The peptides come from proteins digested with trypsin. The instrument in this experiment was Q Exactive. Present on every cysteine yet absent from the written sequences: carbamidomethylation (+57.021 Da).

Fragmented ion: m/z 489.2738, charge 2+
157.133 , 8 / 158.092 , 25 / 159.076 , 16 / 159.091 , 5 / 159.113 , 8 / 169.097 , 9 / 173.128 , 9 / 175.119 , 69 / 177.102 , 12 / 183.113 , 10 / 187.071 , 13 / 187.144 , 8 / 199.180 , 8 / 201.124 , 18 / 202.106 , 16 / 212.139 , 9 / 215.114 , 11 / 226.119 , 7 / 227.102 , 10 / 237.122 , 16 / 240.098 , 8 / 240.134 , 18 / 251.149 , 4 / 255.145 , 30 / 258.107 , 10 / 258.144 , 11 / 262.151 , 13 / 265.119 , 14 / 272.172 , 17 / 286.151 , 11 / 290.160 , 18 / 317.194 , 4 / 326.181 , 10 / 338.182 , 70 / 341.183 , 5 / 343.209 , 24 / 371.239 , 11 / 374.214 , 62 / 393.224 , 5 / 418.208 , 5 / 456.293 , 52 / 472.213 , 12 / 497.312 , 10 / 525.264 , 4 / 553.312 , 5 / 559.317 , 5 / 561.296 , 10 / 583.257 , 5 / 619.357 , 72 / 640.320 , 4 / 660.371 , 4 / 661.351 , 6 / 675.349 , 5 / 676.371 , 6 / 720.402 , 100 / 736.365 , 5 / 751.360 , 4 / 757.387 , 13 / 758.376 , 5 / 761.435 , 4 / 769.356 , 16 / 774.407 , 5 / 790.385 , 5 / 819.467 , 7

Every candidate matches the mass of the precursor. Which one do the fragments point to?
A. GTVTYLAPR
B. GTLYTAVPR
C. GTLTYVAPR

A: GTVTYLAPR.

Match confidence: near certain, 99%
What each peak is:
* 720.402 = y6+
* 619.357 = y5+
* 175.119 = y1+
* 456.293 = y4+
* 255.145 = y2-NH3+
* 158.092 = y1-NH3+
* 343.209 = y3+
* 240.134 = b3-H2O+
* 201.124 = int. TV
* 272.172 = y2+
* 159.076 = b2+
* 237.122 = int. TY-CO
* 265.119 = int. TY
* 258.144 = b3+
* 326.181 = y3-NH3+
* 183.113 = int. TV-H2O
* 169.097 = int. AP
* 173.128 = int. TV-CO
* 819.467 = y7+
* 341.183 = b4-H2O+